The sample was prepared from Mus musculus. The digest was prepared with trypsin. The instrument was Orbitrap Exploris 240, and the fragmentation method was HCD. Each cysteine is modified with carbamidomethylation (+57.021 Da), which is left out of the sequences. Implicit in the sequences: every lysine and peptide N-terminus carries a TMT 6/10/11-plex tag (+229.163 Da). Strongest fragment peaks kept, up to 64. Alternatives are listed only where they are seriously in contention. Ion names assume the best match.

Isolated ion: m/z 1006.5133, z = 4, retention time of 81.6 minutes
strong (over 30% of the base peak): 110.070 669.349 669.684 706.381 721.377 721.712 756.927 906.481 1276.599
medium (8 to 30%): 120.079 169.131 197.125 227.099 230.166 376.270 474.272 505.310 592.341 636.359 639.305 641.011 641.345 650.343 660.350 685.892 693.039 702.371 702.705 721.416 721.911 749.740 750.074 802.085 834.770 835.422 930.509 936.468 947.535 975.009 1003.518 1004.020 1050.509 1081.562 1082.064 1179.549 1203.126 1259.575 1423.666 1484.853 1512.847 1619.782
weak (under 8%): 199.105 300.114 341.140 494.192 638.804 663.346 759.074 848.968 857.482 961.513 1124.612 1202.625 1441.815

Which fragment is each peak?
110.070: imm. H
120.079: imm. F
169.131: internal PV-CO
197.125: internal PV
199.105: internal EP-CO
227.099: internal EP
230.166: whole tag
300.114: internal PSD
341.140: internal PEN
376.270: y1
474.272: b6^2
494.192: internal PSDHG
505.310: y2
592.341: y3
636.359: b9^2
638.804: y9^2
639.305: y9^2+i
650.343: b16^3
669.349: b17^3
669.684: b17^3+i
685.892: b10^2
702.371: b18^3
702.705: b18^3+i
706.381: y4
721.377: b19^3
721.416: b11^2
721.712: b19^3+i
756.927: b12^2
759.074: b20^3
802.085: b21^3
835.422: y5
848.968: b14^2
906.481: b15^2
930.509: b6-NH3
936.468: y6
947.535: b6
975.009: b16^2
1003.518: b17^2
1004.020: b17^2+i
1050.509: y7
1081.562: b19^2
1082.064: b19^2+i
1179.549: y8
1202.625: b21^2
1203.126: b21^2+i
1259.575: y9-NH3
1276.599: y9
1423.666: y10
1441.815: b11
1484.853: a12
1512.847: b12
1619.782: y12

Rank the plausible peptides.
{"GIYLRDPVQVAAPSDHGVGIEPVFPENTENSEK": 0.99}

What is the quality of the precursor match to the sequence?
Theoretical m/z = 1006.5271, thus error = -13.7 ppm.

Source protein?
Tripeptidyl-peptidase 2 (Tpp2, Q64514), residues 532 to 564.

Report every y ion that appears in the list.
y1, y2, y3, y4, y5, y6, y7, y8, y9, y10 and y12.